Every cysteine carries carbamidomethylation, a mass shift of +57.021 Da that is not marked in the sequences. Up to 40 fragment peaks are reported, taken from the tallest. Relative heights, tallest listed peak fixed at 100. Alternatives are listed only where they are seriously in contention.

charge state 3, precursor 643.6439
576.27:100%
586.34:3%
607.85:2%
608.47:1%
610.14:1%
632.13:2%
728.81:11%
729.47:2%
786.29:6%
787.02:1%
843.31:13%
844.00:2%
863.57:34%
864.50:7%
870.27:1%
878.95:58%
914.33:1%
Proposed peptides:
1. TAANDPVEDATVEEPDKK (prob. 90%)
PTMs: none
Chemical formula: C80H129N21O34
Monoisotopic mass: 1927.9011 Da
Matched intensity: 37%
Observed mass: 1927.910 Da
Fragment assignments: 728.81: y13++ | 786.29: y14++ | 843.31: y15++ | 878.95: y16++ | 586.34: y16+++

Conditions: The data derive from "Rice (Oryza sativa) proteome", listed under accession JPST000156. Sample from Oryza sativa. Sample conditions: material: undifferentiated cultured cells; extract: tryptic digest; fraction: SCX fraction 2. enzyme=trypsin. The instrument in this experiment was LTQ Orbitrap. Fragments were measured at unit resolution, so match them within 0.5 m/z.